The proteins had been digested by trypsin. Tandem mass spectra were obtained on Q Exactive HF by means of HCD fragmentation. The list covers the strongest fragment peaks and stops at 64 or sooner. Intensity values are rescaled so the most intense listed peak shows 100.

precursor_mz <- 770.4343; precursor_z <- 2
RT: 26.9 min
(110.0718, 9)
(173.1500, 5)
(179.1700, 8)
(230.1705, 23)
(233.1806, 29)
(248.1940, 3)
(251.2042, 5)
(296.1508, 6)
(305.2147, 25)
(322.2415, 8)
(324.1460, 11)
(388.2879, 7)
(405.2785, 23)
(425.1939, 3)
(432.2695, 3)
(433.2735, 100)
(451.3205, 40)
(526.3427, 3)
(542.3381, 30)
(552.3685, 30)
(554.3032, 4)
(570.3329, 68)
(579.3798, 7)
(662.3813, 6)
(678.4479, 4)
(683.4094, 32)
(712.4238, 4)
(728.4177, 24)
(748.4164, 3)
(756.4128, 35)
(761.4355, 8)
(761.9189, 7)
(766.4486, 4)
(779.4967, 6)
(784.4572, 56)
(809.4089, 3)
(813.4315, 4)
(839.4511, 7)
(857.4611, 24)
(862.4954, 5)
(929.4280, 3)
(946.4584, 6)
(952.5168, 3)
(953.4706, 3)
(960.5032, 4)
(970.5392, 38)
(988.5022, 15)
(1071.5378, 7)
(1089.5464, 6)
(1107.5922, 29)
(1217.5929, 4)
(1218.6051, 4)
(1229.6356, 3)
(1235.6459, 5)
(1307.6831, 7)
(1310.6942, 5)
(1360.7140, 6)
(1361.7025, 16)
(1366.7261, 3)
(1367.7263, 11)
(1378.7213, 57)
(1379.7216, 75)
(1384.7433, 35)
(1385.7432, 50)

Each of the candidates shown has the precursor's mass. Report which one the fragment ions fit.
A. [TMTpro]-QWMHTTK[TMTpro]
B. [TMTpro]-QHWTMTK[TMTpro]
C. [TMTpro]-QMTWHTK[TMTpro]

B. Counting the matched b and y ions gives 7 for A, 13 for B and 7 for C.

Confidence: 0.99
Explained peaks: immonium H = 110.0718 | internal HW-CO = 296.1508 | whole tag = 305.2147 | internal HW = 324.1460 | a1 = 405.2785 | internal HWT = 425.1939 | b1 = 433.2735 | y1 = 451.3205 | a2 = 542.3381 | y2 = 552.3685 | y6++ = 554.3032 | b2 = 570.3329 | y3 = 683.4094 | a3 = 728.4177 | b3 = 756.4128 | p-H2O++ = 761.4355 | p-NH3++ = 761.9189 | y4-H2O = 766.4486 | y4 = 784.4572 | b4-H2O = 839.4511 | b4 = 857.4611 | a5 = 960.5032 | y5 = 970.5392 | b5 = 988.5022 | b6-H2O = 1071.5378 | b6 = 1089.5464 | y6 = 1107.5922